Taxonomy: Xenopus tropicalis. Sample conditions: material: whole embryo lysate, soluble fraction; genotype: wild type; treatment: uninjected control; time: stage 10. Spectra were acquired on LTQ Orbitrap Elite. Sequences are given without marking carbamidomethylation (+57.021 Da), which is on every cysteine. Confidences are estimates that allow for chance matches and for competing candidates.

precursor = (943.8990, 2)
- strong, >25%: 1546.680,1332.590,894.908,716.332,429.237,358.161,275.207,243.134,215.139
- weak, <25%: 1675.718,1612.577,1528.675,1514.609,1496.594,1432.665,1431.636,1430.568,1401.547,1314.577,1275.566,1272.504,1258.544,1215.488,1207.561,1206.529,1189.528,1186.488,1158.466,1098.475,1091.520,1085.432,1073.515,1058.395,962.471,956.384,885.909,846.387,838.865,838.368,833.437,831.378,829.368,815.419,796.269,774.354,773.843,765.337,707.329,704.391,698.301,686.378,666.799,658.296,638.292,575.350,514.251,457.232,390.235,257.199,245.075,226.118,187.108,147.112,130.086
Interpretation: IEDVGS[Phospho]DEEEEGKDKK
Chance of being right: 0.99
Modifications: phosphorylation on S6 | Formula: C73H120N19O37P | Calculated monoisotopic mass: 1885.7830 Da | Mass error: +0.2 ppm | Explained intensity: 83%
Ions assigned: 358.16 -> b3 | 894.91 -> parent-H3PO4²⁺ | 1332.59 -> y12-H3PO4 | 275.21 -> y2 | 243.13 -> b2 | 716.33 -> y13-H3PO4²⁺ | 429.24 -> a4 | 215.14 -> a2 | 1546.68 -> y14-H3PO4 | 773.84 -> y14-H3PO4²⁺ | 575.35 -> y5 | 390.24 -> y3 | 666.80 -> y12-H3PO4²⁺ | 1091.52 -> y9 | 1514.61 -> b14-H3PO4 | 833.44 -> y7 | 774.35 -> y14-H3PO4²⁺ iso1 | 147.11 -> y1 | 704.39 -> y6 | 245.08 -> int. ED | 457.23 -> b4 | 962.47 -> y8 | 698.30 -> b7-H3PO4 | 1073.52 -> y9-H2O | 838.87 -> y15-H3PO4²⁺ iso1 | 815.42 -> y7-H2O | 130.09 -> y1-NH3 | 257.20 -> y2-H2O | 1275.57 -> y11-H3PO4 | 838.37 -> y15-H3PO4²⁺ | 1612.58 -> b14 | 686.38 -> y6-H2O | 638.29 -> y11-H3PO4²⁺ | 796.27 -> b7 | 1085.43 -> b10-H3PO4 | 514.25 -> b5 | 956.38 -> b9-H3PO4 | 1675.72 -> y15-H3PO4 | 1430.57 -> y12 | 1189.53 -> y10-NH3